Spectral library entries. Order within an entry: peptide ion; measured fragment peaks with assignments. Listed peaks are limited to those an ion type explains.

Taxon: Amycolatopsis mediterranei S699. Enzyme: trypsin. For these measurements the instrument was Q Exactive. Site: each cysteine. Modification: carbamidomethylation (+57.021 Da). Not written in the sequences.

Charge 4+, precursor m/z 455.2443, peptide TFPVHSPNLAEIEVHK
m_z 129.102, height 47, ion y1-H2O; m_z 130.086, height 29, ion y1-NH3; m_z 147.112, height 31, ion y1; m_z 169.133, height 49, ion int PV-CO; m_z 197.128, height 38, ion int PV
m_z 221.128, height 999, ion a2; m_z 225.098, height 47, ion int HS; m_z 249.123, height 103, ion b2; m_z 266.160, height 34, ion y2-H2O; m_z 284.170, height 166, ion y2
m_z 383.240, height 118, ion y3; m_z 421.221, height 55, ion int PVHS; m_z 494.272, height 57, ion y4-H2O; m_z 512.280, height 166, ion y4; m_z 625.362, height 162, ion y5
m_z 632.313, height 301, ion int PVHSPN; m_z 736.393, height 98, ion y6-H2O; m_z 754.408, height 271, ion y6; m_z 825.451, height 181, ion y7
Confidence: 99%

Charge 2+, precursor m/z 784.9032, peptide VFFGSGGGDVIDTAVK
m_z 120.081, height 999, ion imm F; m_z 129.102, height 52, ion y1-H2O; m_z 130.087, height 30, ion y1-NH3; m_z 145.061, height 37, ion int GS; m_z 147.113, height 115, ion y1
m_z 177.104, height 25, ion int FG-CO; m_z 205.098, height 128, ion int FG; m_z 219.149, height 790, ion a2; m_z 246.182, height 102, ion y2; m_z 247.144, height 630, ion b2
m_z 267.150, height 114, ion int FF-CO; m_z 295.145, height 50, ion int FF; m_z 317.221, height 36, ion y3; m_z 418.264, height 188, ion y4; m_z 533.293, height 162, ion y5
m_z 646.382, height 140, ion y6; m_z 745.449, height 93, ion y7; m_z 776.400, height 31, ion precursor-NH3++; m_z 917.499, height 95, ion y9; m_z 918.502, height 105, ion y9 iso1
m_z 974.514, height 48, ion y10; m_z 1031.534, height 195, ion y11; m_z 1032.536, height 232, ion y11 iso1; m_z 1101.528, height 40, ion y12-NH3; m_z 1118.579, height 104, ion y12
m_z 1158.585, height 99, ion y13-NH3; m_z 1175.592, height 230, ion y13; m_z 1322.665, height 97, ion y14
Confidence: 99%

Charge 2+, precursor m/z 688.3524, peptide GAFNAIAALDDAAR
m_z 101.071, height 35, ion a2; m_z 120.081, height 380, ion imm F; m_z 175.119, height 117, ion y1; m_z 246.153, height 35, ion y2; m_z 262.118, height 118, ion int FN
m_z 299.169, height 40, ion int NAI; m_z 317.194, height 137, ion y3; m_z 333.154, height 111, ion int AFN; m_z 373.148, height 49, ion b4-NH3; m_z 432.219, height 160, ion y4
m_z 444.187, height 108, ion b5-NH3; m_z 461.214, height 153, ion b5; m_z 547.246, height 46, ion y5; m_z 660.327, height 170, ion y6; m_z 731.363, height 337, ion y7
m_z 802.403, height 999, ion y8; m_z 915.493, height 550, ion y9; m_z 986.518, height 224, ion y10; m_z 1100.564, height 126, ion y11
Confidence: 99%

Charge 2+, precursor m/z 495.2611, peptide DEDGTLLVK
m_z 72.081, height 185, ion imm V; m_z 74.061, height 28, ion imm T; m_z 84.045, height 124, ion imm E-H2O; m_z 84.081, height 97, ion imm K-NH3; m_z 86.097, height 281, ion imm L/I
m_z 88.040, height 232, ion a1; m_z 102.055, height 162, ion imm E; m_z 129.102, height 130, ion y1-H2O; m_z 130.086, height 135, ion y1-NH3; m_z 147.113, height 286, ion y1
m_z 185.165, height 75, ion int LV-CO; m_z 213.160, height 51, ion int LV; m_z 217.082, height 999, ion a2; m_z 227.066, height 41, ion b2-H2O; m_z 245.077, height 321, ion b2
m_z 246.181, height 199, ion y2; m_z 254.149, height 63, ion int GTL-H2O; m_z 256.092, height 44, ion int DGT-H2O; m_z 272.160, height 46, ion int GTL; m_z 274.103, height 86, ion int DGT
m_z 359.265, height 114, ion y3; m_z 360.103, height 30, ion b3; m_z 385.245, height 42, ion int GTLL; m_z 387.188, height 103, ion int DGTL; m_z 472.349, height 50, ion y4
m_z 630.418, height 90, ion y6; m_z 745.446, height 137, ion y7
Confidence: 99%

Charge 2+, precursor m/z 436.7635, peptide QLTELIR
m_z 74.061, height 246, ion imm T; m_z 84.045, height 192, ion imm E-H2O; m_z 86.097, height 999, ion imm L/I; m_z 101.071, height 121, ion a1; m_z 102.055, height 60, ion imm E
m_z 175.119, height 406, ion y1; m_z 203.103, height 112, ion int TE-CO; m_z 214.154, height 231, ion a2; m_z 224.140, height 175, ion b2-H2O; m_z 225.122, height 60, ion b2-NH3
m_z 231.097, height 133, ion int TE; m_z 242.151, height 39, ion b2; m_z 288.201, height 229, ion y2; m_z 326.171, height 61, ion b3-NH3; m_z 344.182, height 45, ion int LTE
m_z 401.287, height 429, ion y3; m_z 427.757, height 708, ion precursor-H2O++; m_z 512.317, height 46, ion y4-H2O; m_z 530.330, height 285, ion y4; m_z 631.376, height 803, ion y5
m_z 744.454, height 42, ion y6
Confidence: 99%